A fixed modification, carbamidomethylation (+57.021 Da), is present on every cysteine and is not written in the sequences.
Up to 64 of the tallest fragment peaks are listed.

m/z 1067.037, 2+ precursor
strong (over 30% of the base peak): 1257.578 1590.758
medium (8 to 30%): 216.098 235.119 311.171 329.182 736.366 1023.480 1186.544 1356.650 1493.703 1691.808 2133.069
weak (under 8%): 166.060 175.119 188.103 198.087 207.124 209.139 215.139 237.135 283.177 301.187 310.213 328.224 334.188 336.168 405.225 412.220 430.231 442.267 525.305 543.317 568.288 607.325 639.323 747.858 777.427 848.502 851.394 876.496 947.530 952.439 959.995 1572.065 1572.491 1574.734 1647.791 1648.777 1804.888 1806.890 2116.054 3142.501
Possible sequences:
1. NTILTPHVAYATDESMITR | 99%
Modified residues: none
Formula: C92H149N25O31S
Backbone bonds with an ion: 14 of 18
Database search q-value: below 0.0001
From protein: 4-phosphoerythronate dehydrogenase (pdxB, A0A0B7GYK1)
Position in protein: 278-296
Neutral mass: 2132.059 Da
Order not fixed by the main ion series: N1-T2, S15-T18
Interpreted peaks:
175.119,y1
188.103,a2
198.087,b2-H2O
207.124,int(PH-CO)
209.139,int(HV-CO)
215.139,int(TI)
216.098,b2
235.119,int(PH)
237.135,int(HV)
301.187,a3
310.213,int(TIL-H2O)
311.171,b3-H2O
328.224,int(TIL)
329.182,b3
334.188,int(PHV)
336.168,int(TPH)
405.225,int(PHVA)
442.267,b4
525.305,b5-H2O
543.317,b5
568.288,int(PHVAY)
607.325,y5
639.323,int(PHVAYA)
736.366,y6
777.427,b7
848.502,a8
851.394,y7
876.496,b8
947.530,b9
952.439,y8
1023.480,y9
1186.544,y10
1257.578,y11
1356.650,y12
1493.703,y13
1590.758,y14
1691.808,y15
1804.888,y16
2133.069,precursor

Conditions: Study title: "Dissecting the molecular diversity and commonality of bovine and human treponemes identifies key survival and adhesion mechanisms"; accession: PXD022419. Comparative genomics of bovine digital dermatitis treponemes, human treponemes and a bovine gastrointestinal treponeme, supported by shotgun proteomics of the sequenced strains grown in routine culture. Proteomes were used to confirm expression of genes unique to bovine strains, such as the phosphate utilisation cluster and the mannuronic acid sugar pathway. Recorded for this sample: organism: Treponema phagedenis; material: cell pellet. The digest was prepared with trypsin. Analysis was carried out on Q Exactive.